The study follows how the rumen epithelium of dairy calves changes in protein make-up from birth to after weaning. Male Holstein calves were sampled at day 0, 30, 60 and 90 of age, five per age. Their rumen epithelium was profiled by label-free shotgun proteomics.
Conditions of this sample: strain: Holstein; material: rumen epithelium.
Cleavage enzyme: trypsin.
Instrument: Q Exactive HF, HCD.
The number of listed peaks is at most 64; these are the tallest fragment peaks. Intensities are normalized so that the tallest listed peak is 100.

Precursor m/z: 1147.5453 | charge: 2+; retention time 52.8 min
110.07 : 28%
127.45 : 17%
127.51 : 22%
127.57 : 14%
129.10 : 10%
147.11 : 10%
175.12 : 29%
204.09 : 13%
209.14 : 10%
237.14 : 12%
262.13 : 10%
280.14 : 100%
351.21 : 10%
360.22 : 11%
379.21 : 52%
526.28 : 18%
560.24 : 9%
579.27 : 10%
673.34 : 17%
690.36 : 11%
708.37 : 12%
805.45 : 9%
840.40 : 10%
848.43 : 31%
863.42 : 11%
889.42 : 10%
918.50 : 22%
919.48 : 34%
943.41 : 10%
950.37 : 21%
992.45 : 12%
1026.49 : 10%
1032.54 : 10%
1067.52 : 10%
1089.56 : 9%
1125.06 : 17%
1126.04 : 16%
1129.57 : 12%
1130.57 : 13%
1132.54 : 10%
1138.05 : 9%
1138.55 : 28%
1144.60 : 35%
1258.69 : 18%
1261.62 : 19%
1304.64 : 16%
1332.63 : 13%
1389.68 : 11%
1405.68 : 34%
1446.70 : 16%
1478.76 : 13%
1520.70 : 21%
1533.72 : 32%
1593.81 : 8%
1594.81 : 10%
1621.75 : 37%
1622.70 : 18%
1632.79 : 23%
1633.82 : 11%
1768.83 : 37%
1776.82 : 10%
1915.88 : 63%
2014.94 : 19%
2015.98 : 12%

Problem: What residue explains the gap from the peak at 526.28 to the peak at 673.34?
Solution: Taking the difference yields 147.06, in agreement with phenylalanine (F), residue mass 147.07.

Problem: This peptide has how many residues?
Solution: It contains 20 residues.

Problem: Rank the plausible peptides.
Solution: AAHVFFTDTC(+57.02)PEPLFSELGR [99%]

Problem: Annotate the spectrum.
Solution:
- immonium H, 110.07
- y1, 175.12
- int(HV-CO), 209.14
- int(HV), 237.14
- b3-H2O, 262.13
- b3, 280.14
- a4, 351.21
- b4, 379.21
- b5, 526.28
- b6, 673.34
- y6-H2O, 690.36
- y6, 708.37
- b8, 889.42
- y8, 918.50
- y18-H2O 2+, 1067.52
- parent-H2O 2+, 1138.55
- y10, 1144.60
- y11, 1304.64
- y12, 1405.68
- y13, 1520.70
- y14, 1621.75
- y15, 1768.83
- y16, 1915.88
- y17, 2014.94

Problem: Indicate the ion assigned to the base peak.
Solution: The signal at m/z 280.14 corresponds to b3, namely the first 3 residues (AAH), charge 1+.

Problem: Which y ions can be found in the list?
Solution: y1, y6, y8, y10, y11, y12, y13, y14, y15, y16 and y17.

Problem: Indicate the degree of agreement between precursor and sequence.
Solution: Taking 1147.5492 as the calculated m/z, the error equals -3.4 ppm.